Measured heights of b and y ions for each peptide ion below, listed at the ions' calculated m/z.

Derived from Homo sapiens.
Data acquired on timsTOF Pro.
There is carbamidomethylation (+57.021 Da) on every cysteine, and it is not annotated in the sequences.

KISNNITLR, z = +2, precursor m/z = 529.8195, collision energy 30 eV
288.203 = 315 y2+
389.251 = 273 y3+
443.261 = 262 b4+
502.335 = 460 y4+
557.304 = 139 b5+
616.378 = 535 y5+
670.388 = 118 b6+
730.421 = 358 y6+
771.436 = 128 b7+
817.453 = 1000 y7+
930.537 = 166 y8+

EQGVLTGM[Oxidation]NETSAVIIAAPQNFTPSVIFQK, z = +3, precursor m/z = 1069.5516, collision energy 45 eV
258.108 = 775 b2+
275.171 = 412 y2+
414.198 = 750 b4+
422.240 = 912 y3+
527.282 = 262 b5+
535.324 = 787 y4+
628.330 = 625 b6+
703.377 = 1000 y12++
721.424 = 412 y6+
738.896 = 825 y13++
818.477 = 687 y7+
830.956 = 862 y15++
832.387 = 375 b8+
919.525 = 600 y8+
946.430 = 337 b9+
1066.591 = 512 y9+
1075.472 = 125 b10+
1176.520 = 362 b11+
1334.589 = 487 b13+
1405.747 = 637 y12+
1433.658 = 162 b14+
1476.785 = 300 y13+
1546.742 = 725 b15+
1660.906 = 600 y15+

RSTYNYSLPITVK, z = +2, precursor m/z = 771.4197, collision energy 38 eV
246.181 = 472 y2+
347.229 = 516 y3+
460.313 = 683 y4+
557.366 = 739 y5+
622.294 = 652 b5+
670.450 = 366 y6+
757.482 = 62 y7+
785.358 = 329 b6+
872.390 = 696 b7+
920.545 = 304 y8+
985.474 = 1000 b8+
1082.526 = 286 b9+
1195.611 = 298 b10+
1296.658 = 478 b11+
1298.699 = 267 y11+
1395.727 = 180 b12+